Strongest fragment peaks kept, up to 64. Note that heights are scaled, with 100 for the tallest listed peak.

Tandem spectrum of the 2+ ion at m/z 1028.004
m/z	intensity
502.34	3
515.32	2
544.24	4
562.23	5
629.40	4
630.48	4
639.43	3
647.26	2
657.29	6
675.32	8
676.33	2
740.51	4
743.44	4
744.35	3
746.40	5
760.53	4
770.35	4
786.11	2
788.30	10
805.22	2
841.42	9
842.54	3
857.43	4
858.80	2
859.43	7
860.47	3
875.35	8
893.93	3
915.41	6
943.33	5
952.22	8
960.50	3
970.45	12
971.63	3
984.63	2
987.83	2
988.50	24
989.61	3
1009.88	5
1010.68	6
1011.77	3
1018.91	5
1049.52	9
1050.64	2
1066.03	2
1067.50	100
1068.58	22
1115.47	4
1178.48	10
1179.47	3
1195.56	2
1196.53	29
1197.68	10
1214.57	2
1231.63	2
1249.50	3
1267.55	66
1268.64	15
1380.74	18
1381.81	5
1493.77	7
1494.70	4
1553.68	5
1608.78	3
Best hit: LGFEDLIAEPETTHSFDK(+6.02) [firm]
Modified residues: a heavy SILAC label on K18; Chemical formula: C86[13C]6H137N21O32; Explained intensity: 80%; Backbone bonds with an ion: 10 of 17; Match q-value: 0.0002; Order not shown by the fragments: L1-E4, S15-K18
Fragment annotation: y4 at 502.34, b5-H2O at 544.24, b5 at 562.23, y5 at 639.43, b6-H2O at 657.29, b6 at 675.32, b6 13C at 676.33, a7 at 760.53, b7-H2O at 770.35, b7 at 788.30, y7 or b8-H2O at 841.42, b8 at 859.43, b8 13C at 860.47, a9 at 960.50, y8 at 970.45, b9 at 988.50, b9 13C at 989.61, y9-H2O at 1049.52, y9-H2O 13C at 1050.64, y9 at 1067.50, y9 13C at 1068.58, y10-H2O at 1178.48, y10 at 1196.53, y10 13C at 1197.68, b11 at 1214.57, y11-H2O at 1249.50, y11 at 1267.55, y11 13C at 1268.64, y12 at 1380.74, y12 13C at 1381.81, y13 at 1493.77, y13 13C at 1494.70, b14 at 1553.68, y14 at 1608.78

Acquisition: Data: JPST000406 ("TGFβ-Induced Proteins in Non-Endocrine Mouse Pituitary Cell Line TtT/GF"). Biological source: Mus musculus. Experimental condition: strain: TtT/GF; material: cultured cells; silac mix: vehicle (light) and SB431542 TGFβ receptor I inhibitor (heavy); fraction: fraction 2. Protease: trypsin. The spectra were recorded on LTQ Orbitrap. MS2 resolution: low (0.5 m/z tolerance).